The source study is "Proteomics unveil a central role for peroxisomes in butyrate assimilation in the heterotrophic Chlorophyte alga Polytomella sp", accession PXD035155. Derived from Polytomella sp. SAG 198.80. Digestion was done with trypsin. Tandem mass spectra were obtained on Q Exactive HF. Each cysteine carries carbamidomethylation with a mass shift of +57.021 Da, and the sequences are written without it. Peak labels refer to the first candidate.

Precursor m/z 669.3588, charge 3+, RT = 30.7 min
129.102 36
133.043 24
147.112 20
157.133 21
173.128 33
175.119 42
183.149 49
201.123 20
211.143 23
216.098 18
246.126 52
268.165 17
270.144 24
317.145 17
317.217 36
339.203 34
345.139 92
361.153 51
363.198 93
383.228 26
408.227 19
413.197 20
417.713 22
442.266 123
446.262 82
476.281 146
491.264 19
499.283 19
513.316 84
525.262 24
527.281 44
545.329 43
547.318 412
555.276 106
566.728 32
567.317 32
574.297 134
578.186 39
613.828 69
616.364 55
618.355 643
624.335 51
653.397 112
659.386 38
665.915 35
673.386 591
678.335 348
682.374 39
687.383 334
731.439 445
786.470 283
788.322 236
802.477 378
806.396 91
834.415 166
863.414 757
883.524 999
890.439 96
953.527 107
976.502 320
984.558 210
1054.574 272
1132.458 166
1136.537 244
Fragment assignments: y1+ 147.112; y3+ 317.217; y4+ 446.262; y5+ 545.329; y6+ 616.364; y7+ 673.386; y8+ 786.470; y9+ 883.524; y9++ 442.266; y10+ 984.558; b5+ 574.297; b6+ 687.383; b7+ 834.415; b7++ 417.713; y1-H2O+ 129.102; y11-NH3+ 1054.574; a6+ 659.386; int(PIG) 268.165; int(PIGA) 339.203
Proposed peptide: KSVQMIM[Oxidation]TSTPIGAVEGLK
Match probability: 99%
Mods: oxidation on M7
Formula: C86H152N22O28S2
Monoisotopic mass: 2005.0588 Da
Precursor mass error: -2.1 ppm
Explained intensity: 38%
From protein: 3-hydroxyacyl-CoA dehydrogenase (PPAR00522_LOCUS4198, A0A7S0UTE4)
Neutral mass: 2005.055 Da
Likely co-fragmented peptide: TGGEPLGSM[Oxidation]GNDAALAALSTR, 3+, precursor 668.99. Ions: y1+ 175.119; b3+ 216.098; b4+ 345.139; y3+ 363.198; y4+ 476.281; y5+ 547.318; b6+ 555.276; y6+ 618.355; y7+ 731.439; y8+ 802.477; b12+ 1132.458